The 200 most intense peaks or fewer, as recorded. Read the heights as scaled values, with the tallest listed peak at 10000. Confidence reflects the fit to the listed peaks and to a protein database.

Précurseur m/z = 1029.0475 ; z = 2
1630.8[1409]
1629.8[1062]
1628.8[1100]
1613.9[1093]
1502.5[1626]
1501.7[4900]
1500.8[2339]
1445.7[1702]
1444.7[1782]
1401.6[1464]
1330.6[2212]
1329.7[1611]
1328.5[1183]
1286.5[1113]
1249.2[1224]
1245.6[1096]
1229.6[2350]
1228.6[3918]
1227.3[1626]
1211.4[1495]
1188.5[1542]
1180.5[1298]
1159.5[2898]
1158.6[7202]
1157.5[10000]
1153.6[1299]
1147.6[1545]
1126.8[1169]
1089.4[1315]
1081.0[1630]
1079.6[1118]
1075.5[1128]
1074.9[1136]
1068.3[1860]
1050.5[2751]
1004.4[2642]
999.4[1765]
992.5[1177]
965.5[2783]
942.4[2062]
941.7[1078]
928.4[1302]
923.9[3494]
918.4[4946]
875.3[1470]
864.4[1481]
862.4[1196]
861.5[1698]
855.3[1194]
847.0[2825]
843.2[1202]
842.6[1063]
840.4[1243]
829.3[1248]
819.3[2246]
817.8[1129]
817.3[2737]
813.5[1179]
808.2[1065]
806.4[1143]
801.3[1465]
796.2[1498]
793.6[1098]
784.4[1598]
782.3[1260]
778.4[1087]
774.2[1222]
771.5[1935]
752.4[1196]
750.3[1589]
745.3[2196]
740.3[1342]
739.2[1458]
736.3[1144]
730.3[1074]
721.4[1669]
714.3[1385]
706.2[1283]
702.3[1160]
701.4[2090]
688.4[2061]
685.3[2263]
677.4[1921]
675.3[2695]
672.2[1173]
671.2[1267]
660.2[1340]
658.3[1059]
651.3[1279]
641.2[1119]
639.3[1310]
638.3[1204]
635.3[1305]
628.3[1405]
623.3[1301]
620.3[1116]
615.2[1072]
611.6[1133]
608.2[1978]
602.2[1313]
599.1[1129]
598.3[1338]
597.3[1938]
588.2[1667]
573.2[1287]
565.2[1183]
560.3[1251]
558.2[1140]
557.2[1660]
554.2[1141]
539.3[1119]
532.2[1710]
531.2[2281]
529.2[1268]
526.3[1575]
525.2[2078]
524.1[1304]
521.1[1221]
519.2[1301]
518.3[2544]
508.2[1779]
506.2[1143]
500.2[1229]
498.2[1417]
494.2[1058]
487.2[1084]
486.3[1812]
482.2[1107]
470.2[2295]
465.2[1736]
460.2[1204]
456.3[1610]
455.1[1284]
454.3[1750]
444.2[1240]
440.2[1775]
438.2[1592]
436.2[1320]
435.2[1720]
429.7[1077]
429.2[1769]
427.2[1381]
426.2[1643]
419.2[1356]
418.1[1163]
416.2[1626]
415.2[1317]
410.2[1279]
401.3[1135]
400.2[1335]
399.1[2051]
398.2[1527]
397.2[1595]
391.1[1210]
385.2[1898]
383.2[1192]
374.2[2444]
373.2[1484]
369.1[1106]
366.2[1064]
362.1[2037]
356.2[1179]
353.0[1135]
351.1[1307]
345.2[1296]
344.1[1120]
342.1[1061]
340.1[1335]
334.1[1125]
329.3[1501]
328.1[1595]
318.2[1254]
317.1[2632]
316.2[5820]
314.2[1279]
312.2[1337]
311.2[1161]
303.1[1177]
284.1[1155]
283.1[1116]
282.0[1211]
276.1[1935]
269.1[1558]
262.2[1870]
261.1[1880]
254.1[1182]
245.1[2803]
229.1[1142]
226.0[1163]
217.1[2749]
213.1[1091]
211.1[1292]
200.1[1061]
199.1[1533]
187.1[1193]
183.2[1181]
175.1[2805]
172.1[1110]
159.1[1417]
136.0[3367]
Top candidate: MLALQGNTAPYLLYAYVR [high]
Elemental formula: C96H149N23O25S; Monoisotopic mass: 2056.0816 Da; Precursor error: -0.5 ppm; Explained intensity: 17%; Bonds covered: 10 of 17; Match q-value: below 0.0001; Source protein: Arginine--tRNA ligase (argS, Q10XL4); Stretches of unproven order: M1-L2, G6-N7, P10-L12, L13-Y14, A15-V17
Peak assignments: Y immonium (136.0); y1+ (175.1); a2+ (217.1); b2+ (245.1); b3+ (316.2); y3-H2O+ (419.2); b4+ (429.2); y4+ (508.2); b5-H2O+ (539.3); b6-NH3+ (597.3); y6+ (784.4); b8+ (829.3); y9+ (1157.5); y9+ isotope (1158.6); y10+ (1228.6); y10+ isotope (1229.6); y11+ (1329.7); y13+ (1500.8); y14+ (1628.8); y14+ isotope (1629.8)

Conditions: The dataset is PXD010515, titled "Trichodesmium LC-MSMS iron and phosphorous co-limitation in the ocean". Sample source (organism): Trichodesmium erythraeum IMS101. Recorded for this sample: strain: IMS101. Enzymatic digestion was performed using trypsin. Instrument = Orbitrap Fusion. Expect fragment mass errors of up to 0.5 m/z.